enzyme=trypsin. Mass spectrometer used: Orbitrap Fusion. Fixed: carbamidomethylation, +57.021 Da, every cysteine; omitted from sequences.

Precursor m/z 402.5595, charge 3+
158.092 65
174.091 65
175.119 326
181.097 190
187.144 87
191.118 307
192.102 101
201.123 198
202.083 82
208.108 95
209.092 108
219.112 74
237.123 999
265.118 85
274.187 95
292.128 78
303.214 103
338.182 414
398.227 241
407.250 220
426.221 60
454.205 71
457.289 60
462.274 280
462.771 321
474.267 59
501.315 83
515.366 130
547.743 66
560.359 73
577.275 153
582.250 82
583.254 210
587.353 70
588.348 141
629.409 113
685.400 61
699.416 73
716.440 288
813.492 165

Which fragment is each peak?
mz,ion
202.083,internal SN
237.123,a2
265.118,b2
292.128,internal YQ
303.214,y2
407.250,y7 2+
462.274,y8-H2O 2+
462.771,y8-NH3 2+
515.366,y4
629.409,y5
699.416,y6-NH3
716.440,y6
813.492,y7

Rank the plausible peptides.
TYQPSNLVRK (99%)

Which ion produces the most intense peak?
m/z 237.123 corresponds to a2, i.e. the first 2 residues (TY), charge 1+, minus CO.